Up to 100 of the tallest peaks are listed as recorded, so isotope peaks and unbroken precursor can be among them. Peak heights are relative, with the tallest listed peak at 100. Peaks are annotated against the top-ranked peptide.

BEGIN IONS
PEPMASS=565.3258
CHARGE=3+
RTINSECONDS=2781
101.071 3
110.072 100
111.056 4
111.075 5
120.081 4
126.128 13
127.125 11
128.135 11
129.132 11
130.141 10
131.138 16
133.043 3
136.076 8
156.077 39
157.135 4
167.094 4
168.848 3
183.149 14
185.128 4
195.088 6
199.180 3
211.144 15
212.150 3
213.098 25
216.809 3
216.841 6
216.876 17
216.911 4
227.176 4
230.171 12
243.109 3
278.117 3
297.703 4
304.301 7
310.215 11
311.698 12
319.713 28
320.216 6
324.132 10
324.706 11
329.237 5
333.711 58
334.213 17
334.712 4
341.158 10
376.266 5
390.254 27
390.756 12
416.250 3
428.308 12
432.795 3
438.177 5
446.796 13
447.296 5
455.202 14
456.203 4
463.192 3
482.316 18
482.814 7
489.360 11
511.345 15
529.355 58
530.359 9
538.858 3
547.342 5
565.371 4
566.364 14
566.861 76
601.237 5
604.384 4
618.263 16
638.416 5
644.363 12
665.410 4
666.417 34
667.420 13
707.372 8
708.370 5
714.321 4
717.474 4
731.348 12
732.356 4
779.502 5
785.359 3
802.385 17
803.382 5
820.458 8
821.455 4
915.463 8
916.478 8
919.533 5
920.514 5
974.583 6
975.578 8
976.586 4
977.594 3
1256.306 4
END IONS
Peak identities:
ion	m/z
y1 +H	156.077
y2 +G	213.098
y3 +Q	341.158
y4 +N	455.202
y5 +Y	618.263
y6 +L	731.348
y7 +A	802.385
y8 +L	915.463
b1 +[+229.1629]-V	329.237
b2 +V	428.308
b3 +T	529.355
b4 +H	666.417
b4(2+)	333.711
b5 +L	779.502
b5(2+)	390.254
b6(2+) +L	446.796
b7(2+) +A	482.316
b8(2+) +L	538.858
y2-18	195.088
y3-17	324.132
y4-17	438.177
y5-17	601.237
y6-17	714.321
y7-17	785.359
b3-18	511.345
b4-18(2+)	324.706
a4	638.416
LA-28 internal	157.135
LA internal	185.128
LL-28 internal	199.180
LL internal	227.176
NQ internal	243.109
YN internal	278.117
YNQG internal	463.192
imm. Q	101.071
imm. H	110.072
imm. Y	136.076
tag ion	230.171
reporter ion	126.128
reporter ion	127.125
reporter ion	128.135
reporter ion	129.132
reporter ion	130.141
reporter ion	131.138
imm. H 13C	111.075
b4(2+) 13C	334.213
b4(2+) 13C2	334.712
b5(2+) 13C	390.756
b6(2+) 13C	447.296
y4 13C	456.203
b7(2+) 13C	482.814
b3 13C	530.359
b4 13C	667.420
y6 13C	732.356
y7 13C	803.382
Top hit: [+229.1629]-VVTHLLALYNQGH 99%
Chemical formula: C75[13C]4H125N20[15N]O20
Monoisotopic mass: 1692.9514 Da
Error: +2.4 ppm
Intensity explained: 67%
Backbone bonds with an ion: 12 of 12
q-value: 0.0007
Protein match: Synaptic vesicle membrane protein VAT-1 homolog (Vat1, Q3MIE4)
Measured neutral mass: 1692.956 Da
Termini: one end was not made by the enzyme
Residues the ladder does not order: none

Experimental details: Sample from Rattus norvegicus. The digest was prepared with trypsin. Spectra from Q Exactive HF, fragmentation method HCD.